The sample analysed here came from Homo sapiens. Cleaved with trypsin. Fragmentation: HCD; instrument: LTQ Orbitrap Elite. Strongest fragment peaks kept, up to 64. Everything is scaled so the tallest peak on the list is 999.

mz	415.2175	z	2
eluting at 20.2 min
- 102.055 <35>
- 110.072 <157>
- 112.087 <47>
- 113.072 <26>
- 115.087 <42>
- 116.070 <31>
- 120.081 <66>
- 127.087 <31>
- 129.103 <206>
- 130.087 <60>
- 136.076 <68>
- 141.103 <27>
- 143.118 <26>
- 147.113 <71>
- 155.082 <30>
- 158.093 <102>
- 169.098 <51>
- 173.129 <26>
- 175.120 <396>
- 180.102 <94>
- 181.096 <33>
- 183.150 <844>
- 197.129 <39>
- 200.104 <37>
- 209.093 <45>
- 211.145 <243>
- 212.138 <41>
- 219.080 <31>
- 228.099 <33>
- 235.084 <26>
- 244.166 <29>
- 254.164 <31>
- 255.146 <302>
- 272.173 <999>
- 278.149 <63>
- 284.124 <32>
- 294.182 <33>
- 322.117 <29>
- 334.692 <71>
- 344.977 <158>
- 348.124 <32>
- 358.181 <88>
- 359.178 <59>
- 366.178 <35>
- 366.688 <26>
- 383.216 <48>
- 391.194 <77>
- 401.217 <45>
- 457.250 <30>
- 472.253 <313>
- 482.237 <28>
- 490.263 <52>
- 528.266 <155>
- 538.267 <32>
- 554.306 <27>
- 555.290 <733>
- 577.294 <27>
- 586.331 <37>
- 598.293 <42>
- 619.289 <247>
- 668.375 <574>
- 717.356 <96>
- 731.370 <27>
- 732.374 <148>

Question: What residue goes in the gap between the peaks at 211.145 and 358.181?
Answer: The residue matching the gap of 147.036 is methionine (M) with oxidation, residue mass 147.035.

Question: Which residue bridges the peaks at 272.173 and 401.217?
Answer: Here the gap is 129.044, a match for glutamate (E) with its residue mass of 129.043.

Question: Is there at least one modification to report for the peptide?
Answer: Yes. Modification entry: oxidation on M3.

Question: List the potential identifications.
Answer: {"PLM(+15.99)AEPR": "secure, 99%"}

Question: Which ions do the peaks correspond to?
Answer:
mz,ion
102.055,Imm-E
112.087,Imm-R-NH3
158.093,y1-NH3
175.120,y1
183.150,a2
211.145,b2
219.080,internal M(+15.99)A
254.164,y2-H2O
255.146,y2-NH3
272.173,y2
294.182,b3-CH4SO
334.692,y6-CH4SO(2+)
348.124,internal M(+15.99)AE
358.181,b3
366.688,y6(2+)
383.216,precursor-CH4SO(2+)
401.217,y3
472.253,y4
555.290,y5-CH4SO
619.289,y5
668.375,y6-CH4SO
732.374,y6

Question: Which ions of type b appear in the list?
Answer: b2 and b3.

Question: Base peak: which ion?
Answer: Ion: y2. m/z: 272.173. Corresponds to the last 2 residues (PR), charge 1+.

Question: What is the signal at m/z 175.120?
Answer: The signal at m/z 175.120 corresponds to y1, namely the last residue (R), charge 1+.